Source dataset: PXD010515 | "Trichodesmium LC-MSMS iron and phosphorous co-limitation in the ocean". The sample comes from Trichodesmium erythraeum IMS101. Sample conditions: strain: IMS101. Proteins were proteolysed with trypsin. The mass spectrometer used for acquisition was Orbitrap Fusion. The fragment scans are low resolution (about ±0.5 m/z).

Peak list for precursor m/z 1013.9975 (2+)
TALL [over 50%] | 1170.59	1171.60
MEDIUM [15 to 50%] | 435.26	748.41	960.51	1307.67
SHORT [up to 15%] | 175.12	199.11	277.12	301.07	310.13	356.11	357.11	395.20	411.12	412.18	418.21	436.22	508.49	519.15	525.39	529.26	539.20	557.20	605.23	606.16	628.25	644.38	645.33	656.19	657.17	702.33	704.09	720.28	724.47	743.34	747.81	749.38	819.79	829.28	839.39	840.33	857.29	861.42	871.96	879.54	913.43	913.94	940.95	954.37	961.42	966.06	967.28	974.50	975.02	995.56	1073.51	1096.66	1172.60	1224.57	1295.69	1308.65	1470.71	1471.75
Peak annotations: y(1) = 175.12, y(3) = 435.26, y(6) = 748.41, y(8) = 960.51, y(9) = 1073.51, y(10) = 1170.59, y(11) = 1307.67, y(12) = 1470.71, y(15)^2 = 913.94, b(5) = 557.20, b(6) = 720.28, b(7) = 857.29, b(8) = 954.37, y(3)-NH3 = 418.21, b(4)-NH3 = 411.12, b(5)-H2O = 539.20, b(6)-H2O = 702.33, b(7)-H2O = 839.39, b(7)-NH3 = 840.33, a(5) = 529.26, a(7) = 829.28, y(3) isotope = 436.22, y(6) isotope = 749.38, y(8) isotope = 961.42, y(10) isotope = 1171.60, y(11) isotope = 1308.65, y(12) isotope = 1471.75
Hits:
1. SNPEEYHPLPDLSIPYR (very strong, 99%)
Modified residues: none
Monoisotopic mass: 2025.9796 Da
Error: +0.4 ppm
Bonds covered: 9 of 16
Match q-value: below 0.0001
Source protein: Uncharacterized protein (Tery_2960, Q110F3)
Organism: Trichodesmium erythraeum
Residues whose order the peaks leave open: S1-N2, P3-E5, P10-D11, L12-I14, P15-Y16